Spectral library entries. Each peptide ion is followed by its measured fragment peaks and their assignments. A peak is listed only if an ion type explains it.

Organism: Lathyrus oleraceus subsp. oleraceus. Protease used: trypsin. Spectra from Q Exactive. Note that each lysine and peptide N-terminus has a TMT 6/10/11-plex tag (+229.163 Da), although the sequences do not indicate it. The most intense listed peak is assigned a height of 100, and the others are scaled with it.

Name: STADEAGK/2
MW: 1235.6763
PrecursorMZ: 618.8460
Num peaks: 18
230.1702 100 intact tag
289.2074 11 a1
317.2020 20 b1
376.2751 16 y1
390.2559 7 a2
418.2492 12 b2
433.2971 21 y2
489.2876 8 b3
504.3344 20 y3
604.3139 50 b4
615.3661 6 y4-H2O
633.3774 20 y4
705.3599 7 a5
733.3583 24 b5
748.4052 11 y5
804.3937 10 b6
819.4412 7 y6
1236.6846 80 parent
Reliability: 0.99

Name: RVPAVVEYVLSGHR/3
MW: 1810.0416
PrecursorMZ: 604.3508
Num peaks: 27
110.0713 89 imm. H
136.0756 41 imm. Y
158.0923 20 y1-NH3
175.1188 70 y1
230.1699 98 intact tag
295.1509 10 y2-NH3
327.2177 18 b4++
352.1724 13 y3-NH3
386.2714 25 b1
439.2037 10 y4-NH3
456.2313 14 y4
468.3123 21 b2-NH3
569.3154 51 y5
625.4357 69 a4
636.4020 31 b4-NH3
653.4286 14 b4
668.3839 21 y6
724.5047 97 a5
735.4699 21 b5-NH3
752.4981 60 b5
823.5715 34 a6
831.4478 21 y7
851.5652 12 b6
952.6165 34 a7
960.4879 18 y8
980.6081 100 b7
1143.6775 35 b8
Reliability: 0.90

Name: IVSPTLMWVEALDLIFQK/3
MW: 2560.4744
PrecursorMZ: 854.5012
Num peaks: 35
120.0809 3 imm. F
159.0915 71 imm. W
201.1233 4 int(VE-CO)
229.1181 11 int(VE)
230.1699 25 intact tag
258.1598 8 int(WV-CO)
286.1546 5 int(WV)
290.1316 3 int(MW-CO)
300.1550 7 int(VEA)
315.2592 4 a1
318.1265 6 int(MW)
343.2537 12 b1
376.2751 30 y1
415.1985 3 int(WVE)
429.1982 3 int(EALD)
442.3221 15 b2
487.3065 6 y2-NH3
504.3337 23 y2
529.3544 21 b3
651.4019 45 y3
699.4600 3 a5
709.4436 24 b5-H2O
727.4543 32 b5
764.4861 17 y4
812.5430 11 a6
822.5292 25 b6-H2O
840.5383 71 b6
877.5712 6 y5
943.5829 6 a7
971.5787 100 b7
992.5980 8 y6
1105.6777 4 y7
1129.6649 6 a8
1157.6588 38 b8
1256.7233 7 b9
Reliability: 0.99

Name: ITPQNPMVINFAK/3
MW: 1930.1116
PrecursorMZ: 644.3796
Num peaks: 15
120.0809 15 imm. F
230.1700 55 intact tag
315.2592 8 a1
343.2540 13 b1
376.2753 40 y1
444.3021 39 b2
447.3124 32 y2
594.3813 11 y3
669.4133 21 b4
708.4244 13 y4
755.4634 6 a5
783.4562 100 b5
821.5012 10 y5
880.5095 13 b6
1011.5477 5 b7
Reliability: 0.99